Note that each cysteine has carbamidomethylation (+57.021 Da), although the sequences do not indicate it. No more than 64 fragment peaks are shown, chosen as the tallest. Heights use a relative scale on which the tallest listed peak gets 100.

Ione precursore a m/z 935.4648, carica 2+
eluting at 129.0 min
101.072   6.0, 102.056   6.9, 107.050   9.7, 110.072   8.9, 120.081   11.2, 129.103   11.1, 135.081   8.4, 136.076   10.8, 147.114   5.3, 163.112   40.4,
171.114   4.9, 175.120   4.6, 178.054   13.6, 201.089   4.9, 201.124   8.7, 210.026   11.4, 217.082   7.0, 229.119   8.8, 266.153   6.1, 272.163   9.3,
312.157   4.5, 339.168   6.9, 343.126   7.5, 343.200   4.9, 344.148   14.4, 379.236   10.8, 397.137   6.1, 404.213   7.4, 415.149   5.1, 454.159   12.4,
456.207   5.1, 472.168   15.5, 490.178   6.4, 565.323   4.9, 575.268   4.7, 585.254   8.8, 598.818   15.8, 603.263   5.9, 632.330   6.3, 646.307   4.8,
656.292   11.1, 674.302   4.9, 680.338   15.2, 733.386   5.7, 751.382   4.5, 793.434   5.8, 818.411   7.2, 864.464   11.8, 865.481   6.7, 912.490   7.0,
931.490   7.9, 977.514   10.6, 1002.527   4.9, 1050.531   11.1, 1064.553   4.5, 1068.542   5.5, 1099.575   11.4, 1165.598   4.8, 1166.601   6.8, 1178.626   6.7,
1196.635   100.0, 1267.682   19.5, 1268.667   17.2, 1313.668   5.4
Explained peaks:
- a1, 102.056
- y1-H2O, 129.103
- y1, 147.114
- int. GL, 171.114
- int. DL-CO, 201.124
- b2, 217.082
- int. DL, 229.119
- int. APP, 266.153
- int. TGL, 272.163
- int. TGLA, 343.200
- int. LAPP, 379.236
- y4, 404.213
- b4-H2O, 415.149
- b5-H2O, 472.168
- b5, 490.178
- a6, 575.268
- b6-H2O, 585.254
- y11²⁺, 598.818
- b6, 603.263
- y6, 632.330
- a7, 646.307
- b7-H2O, 656.292
- b7, 674.302
- int. PPALWD, 680.338
- y7, 818.411
- y8, 931.490
- y9, 1002.527
- y10, 1099.575
- y11-H2O, 1178.626
- y11, 1196.635
- y12, 1267.682
Sequence: ESDTGLAPPALWDLAADK
Certainty: firm, 99%
Modifications: none | Formula: C83H128N20O29 | Calculated mass: 1868.9156 Da | Precursor mass error: -0.3 ppm | Explained intensity: 54% | Backbone bonds with an ion: 11 of 17 | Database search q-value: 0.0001 | Order not fixed by the main ion series: E1-S2, D3-G5, D13-L14, A15-D17

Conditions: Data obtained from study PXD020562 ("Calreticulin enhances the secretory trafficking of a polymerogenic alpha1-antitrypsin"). Organism of origin: Homo sapiens. Recorded for this sample: strain: Huh7.5; material: hepatoma cells; treatment: transfected with eYFP-ATZ; extract: GFP-Trap pull-down of eYFP-ATZ. Digestion: trypsin. Fragmentation type: HCD.